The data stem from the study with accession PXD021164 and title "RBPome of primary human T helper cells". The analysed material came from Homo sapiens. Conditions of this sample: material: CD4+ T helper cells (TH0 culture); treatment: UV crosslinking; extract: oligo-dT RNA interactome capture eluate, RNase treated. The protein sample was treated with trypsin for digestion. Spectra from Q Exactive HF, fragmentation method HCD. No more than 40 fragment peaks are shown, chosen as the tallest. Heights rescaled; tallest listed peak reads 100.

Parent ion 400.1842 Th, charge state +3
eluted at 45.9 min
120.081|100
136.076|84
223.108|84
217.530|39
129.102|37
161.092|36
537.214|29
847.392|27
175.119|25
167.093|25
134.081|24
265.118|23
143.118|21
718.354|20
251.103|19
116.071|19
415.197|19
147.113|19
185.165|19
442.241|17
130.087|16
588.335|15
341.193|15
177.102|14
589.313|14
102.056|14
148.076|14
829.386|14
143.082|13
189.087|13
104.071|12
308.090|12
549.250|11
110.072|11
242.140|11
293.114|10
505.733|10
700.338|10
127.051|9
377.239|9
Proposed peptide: TSYEEFTH(cam)K (90%)
PTMs: carbamidomethylation on H8 | Error: +0.5 ppm | Bonds covered: 8 of 8 | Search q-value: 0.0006 | Protein match: Pre-mRNA-processing-splicing factor 8 (PRPF8, Q6P2Q9) | Organism: Homo sapiens | Observed mass: 1197.531 Da
Interpreted peaks: 102.056 [immonium E]; 110.072 [immonium H]; 120.081 [immonium F]; 129.102 [y1-H2O]; 130.087 [y1-NH3]; 136.076 [immonium Y]; 147.113 [y1]; 161.092 [a2]; 189.087 [b2]; 223.108 [int. SY-CO]; 251.103 [int. SY]; 265.118 [int. YE-CO]; 293.114 [int. YE]; 341.193 [y2]; 415.197 [y6-H2O 2+]; 442.241 [y3]; 505.733 [y7 2+]; 549.250 [y8 2+]; 589.313 [y4]; 700.338 [y5-H2O]; 718.354 [y5]; 829.386 [y6-H2O]; 847.392 [y6]